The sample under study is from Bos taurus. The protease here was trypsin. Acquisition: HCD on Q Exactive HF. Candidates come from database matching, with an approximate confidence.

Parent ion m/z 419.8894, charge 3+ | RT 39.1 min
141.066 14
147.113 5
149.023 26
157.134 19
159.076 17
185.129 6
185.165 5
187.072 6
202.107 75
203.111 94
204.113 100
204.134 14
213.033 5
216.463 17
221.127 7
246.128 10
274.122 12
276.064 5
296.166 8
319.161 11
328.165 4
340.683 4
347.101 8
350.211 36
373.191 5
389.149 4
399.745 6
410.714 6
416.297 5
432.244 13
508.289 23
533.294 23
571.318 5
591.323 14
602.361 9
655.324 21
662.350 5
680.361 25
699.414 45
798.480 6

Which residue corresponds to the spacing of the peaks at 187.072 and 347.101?
It works out to 160.029, which fits cysteine (C) with carbamidomethylation (residue mass 160.031).

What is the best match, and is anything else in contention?
1. ADC(cam)LVPGEIRK (confidence 0.90)

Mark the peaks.
147.113 is y1, 159.076 is a2, 187.072 is b2, 347.101 is b3, 350.211 is y6++, 399.745 is y7++, 416.297 is y3, 602.361 is y5, 699.414 is y6, 798.480 is y7

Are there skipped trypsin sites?
Missed after R10; count 1.

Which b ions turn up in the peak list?
b2 and b3.